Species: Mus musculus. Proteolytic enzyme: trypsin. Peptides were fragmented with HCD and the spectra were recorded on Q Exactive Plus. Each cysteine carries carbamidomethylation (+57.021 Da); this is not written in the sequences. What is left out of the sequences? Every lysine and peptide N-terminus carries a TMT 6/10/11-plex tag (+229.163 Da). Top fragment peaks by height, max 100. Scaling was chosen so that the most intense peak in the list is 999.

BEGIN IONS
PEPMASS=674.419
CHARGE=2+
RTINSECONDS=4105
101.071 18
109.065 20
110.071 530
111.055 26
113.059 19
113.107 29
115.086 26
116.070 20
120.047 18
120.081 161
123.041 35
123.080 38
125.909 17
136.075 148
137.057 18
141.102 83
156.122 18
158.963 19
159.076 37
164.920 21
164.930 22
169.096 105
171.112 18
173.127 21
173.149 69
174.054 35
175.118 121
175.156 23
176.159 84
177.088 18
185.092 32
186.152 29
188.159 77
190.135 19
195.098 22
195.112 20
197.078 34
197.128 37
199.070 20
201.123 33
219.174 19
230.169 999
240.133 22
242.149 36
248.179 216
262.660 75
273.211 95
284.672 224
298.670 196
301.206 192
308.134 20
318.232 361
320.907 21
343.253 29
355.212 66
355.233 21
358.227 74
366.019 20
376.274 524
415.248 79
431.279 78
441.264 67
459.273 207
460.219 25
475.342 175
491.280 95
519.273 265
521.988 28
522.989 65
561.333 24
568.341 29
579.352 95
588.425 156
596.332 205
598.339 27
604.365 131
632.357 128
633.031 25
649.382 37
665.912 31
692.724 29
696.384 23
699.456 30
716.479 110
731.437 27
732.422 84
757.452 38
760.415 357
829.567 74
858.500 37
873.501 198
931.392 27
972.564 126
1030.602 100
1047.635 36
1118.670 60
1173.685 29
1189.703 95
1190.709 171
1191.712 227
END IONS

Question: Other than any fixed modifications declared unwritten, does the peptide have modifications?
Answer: The answer is yes: dioxidation on W2.

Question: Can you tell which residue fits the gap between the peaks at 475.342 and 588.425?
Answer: The match is leucine or isoleucine (L/I): gap 113.083, residue mass 113.084.

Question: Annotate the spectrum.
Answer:
101.071  immonium Q
230.169  cleaved tag
273.211  a1
301.206  b1
355.233  int(LQL)
376.274  y1
460.219  int(W(+31.99)LQ)
475.342  y2
491.280  a2
519.273  b2
588.425  y3
604.365  a3
632.357  b3
665.912  precursor-NH3 2+
699.456  y4-NH3
716.479  y4
732.422  a4
760.415  b4
829.567  y5
873.501  b5
972.564  b6
1030.602  y6-NH3
1047.635  y6

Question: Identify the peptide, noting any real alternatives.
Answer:
* AW(+31.99)LQLVK (0.90)

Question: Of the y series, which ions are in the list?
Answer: y1, y2, y3, y4, y5 and y6.

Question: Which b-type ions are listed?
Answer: b1, b2, b3, b4, b5 and b6.

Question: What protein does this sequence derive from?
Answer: E3 ubiquitin-protein ligase RNF213 (Rnf213, E9Q555), residues 3831 to 3837.

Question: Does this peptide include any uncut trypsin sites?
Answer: None.